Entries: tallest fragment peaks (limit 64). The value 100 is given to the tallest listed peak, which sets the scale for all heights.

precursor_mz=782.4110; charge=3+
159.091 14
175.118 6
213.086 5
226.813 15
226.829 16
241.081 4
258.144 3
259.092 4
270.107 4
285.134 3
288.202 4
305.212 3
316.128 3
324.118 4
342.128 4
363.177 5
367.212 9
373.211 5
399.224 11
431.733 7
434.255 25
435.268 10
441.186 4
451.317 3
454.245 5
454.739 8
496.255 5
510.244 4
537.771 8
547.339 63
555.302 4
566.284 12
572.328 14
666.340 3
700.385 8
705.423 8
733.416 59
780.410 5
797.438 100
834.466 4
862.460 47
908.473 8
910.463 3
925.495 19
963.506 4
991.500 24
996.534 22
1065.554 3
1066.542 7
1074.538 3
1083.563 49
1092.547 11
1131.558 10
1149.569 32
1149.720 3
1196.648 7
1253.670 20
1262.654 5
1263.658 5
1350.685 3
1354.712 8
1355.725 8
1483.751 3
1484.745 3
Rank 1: [TMTpro]-ELWEETGISAQPQHFIR, probability 99%
Chemical formula: C100[13C]7H162N26[15N]2O31
Bond coverage: 16 of 16
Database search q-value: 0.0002
Order not shown by the fragments: none
Explained peaks: 175.118 y1 +R; 288.202 y2 +I; 435.268 y3 +F; 572.328 y4 +H; 700.385 y5 +Q; 797.438 y6 +P; 399.224 y6²⁺; 925.495 y7 +Q; 996.534 y8 +A; 1083.563 y9 +S; 1196.648 y10 +I; 1253.670 y11 +G; 1354.712 y12 +T; 1483.751 y13 +E; 434.255 b1 +[TMTpro]-E; 547.339 b2 +L; 733.416 b3 +W; 862.460 b4 +E; 991.500 b5 +E; 1092.547 b6 +T; 1149.569 b7 +G; 1262.654 b8 +I; 555.302 y4-NH3; 780.410 y6-NH3; 908.473 y7-NH3; 454.739 y7-NH3²⁺; 1065.554 y9-H2O; 1066.542 y9-NH3; 1074.538 b6-H2O; 1131.558 b7-H2O; 705.423 a3; 834.466 a4; 963.506 a5; 241.081 int(EE-H2O); 258.144 int(GIS); 259.092 int(EE); 285.134 int(HF); 316.128 int(WE); 363.177 int(PQH); 510.244 int(PQHF); 159.091 W immonium; 305.212 intact tag; 1263.658 b8 M+1; 1355.725 y12 M+1; 1484.745 y13 M+1

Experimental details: Protease for the digest: trypsin. The instrument used was Orbitrap Fusion Lumos.